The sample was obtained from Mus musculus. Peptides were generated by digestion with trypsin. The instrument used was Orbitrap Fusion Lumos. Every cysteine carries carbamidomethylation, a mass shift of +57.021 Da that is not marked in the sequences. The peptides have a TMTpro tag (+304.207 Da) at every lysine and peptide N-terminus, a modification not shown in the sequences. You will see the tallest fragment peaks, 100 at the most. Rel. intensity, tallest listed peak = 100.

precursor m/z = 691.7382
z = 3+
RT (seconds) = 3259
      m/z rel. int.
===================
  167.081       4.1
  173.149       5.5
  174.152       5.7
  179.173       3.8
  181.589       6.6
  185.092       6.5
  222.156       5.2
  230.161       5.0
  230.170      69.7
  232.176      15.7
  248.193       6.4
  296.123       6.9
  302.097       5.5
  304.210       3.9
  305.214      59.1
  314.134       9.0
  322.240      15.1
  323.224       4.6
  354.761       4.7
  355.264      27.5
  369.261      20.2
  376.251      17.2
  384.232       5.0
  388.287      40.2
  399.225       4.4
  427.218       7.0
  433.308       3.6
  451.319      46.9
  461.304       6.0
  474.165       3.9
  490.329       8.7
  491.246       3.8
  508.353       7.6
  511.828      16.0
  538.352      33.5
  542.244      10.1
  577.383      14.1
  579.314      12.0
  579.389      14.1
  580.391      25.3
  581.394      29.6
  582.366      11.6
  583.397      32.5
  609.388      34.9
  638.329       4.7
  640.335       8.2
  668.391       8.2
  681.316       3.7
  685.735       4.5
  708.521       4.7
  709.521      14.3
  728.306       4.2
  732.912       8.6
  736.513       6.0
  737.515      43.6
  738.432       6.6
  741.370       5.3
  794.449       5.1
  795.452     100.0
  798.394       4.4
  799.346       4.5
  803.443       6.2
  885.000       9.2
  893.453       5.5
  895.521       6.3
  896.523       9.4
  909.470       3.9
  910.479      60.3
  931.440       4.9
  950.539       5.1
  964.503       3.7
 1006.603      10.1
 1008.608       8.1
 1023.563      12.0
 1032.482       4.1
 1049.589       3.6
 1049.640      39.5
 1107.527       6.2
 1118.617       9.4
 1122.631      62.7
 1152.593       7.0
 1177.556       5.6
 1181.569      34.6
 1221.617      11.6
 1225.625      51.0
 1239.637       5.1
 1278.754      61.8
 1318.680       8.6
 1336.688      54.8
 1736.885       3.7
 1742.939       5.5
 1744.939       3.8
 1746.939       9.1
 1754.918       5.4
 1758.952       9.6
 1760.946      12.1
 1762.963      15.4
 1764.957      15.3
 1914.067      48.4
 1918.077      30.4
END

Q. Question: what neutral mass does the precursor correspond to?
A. 2072.193 Da = 3 × (m/z − 1.00728).

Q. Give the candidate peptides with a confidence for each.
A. KPSELN(+0.98)GEASK [firm, 99%]

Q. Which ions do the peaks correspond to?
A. 296.12 = int(PSE-18), 302.10 = int(N(+0.98)GE), 305.21 = tag ion, 314.13 = int(PSE), 369.26 = b1(2+), 427.22 = int(PSEL), 433.31 = y1-18, 451.32 = y1, 461.30 = b3(2+), 538.35 = y2, 542.24 = int(PSELN(+0.98)), 582.37 = b5(2+), 609.39 = y3, 668.39 = b7(2+), 685.74 = precursor-18(3+), 709.52 = a1, 732.91 = b8(2+), 737.52 = b1, 738.43 = y4, 795.45 = y5, 893.45 = y6-17, 910.48 = y6, 1023.56 = y7, 1221.62 = y9-18, 1239.64 = y9, 1278.75 = b6, 1318.68 = y10-18, 1336.69 = y10

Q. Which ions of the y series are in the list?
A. y1, y2, y3, y4, y5, y6, y7, y9 and y10.

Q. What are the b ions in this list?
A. b1, b3, b5, b6, b7 and b8.

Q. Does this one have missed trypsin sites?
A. None present.

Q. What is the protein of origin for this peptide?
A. CD44 antigen (Cd44, P15379), residues 731 to 741.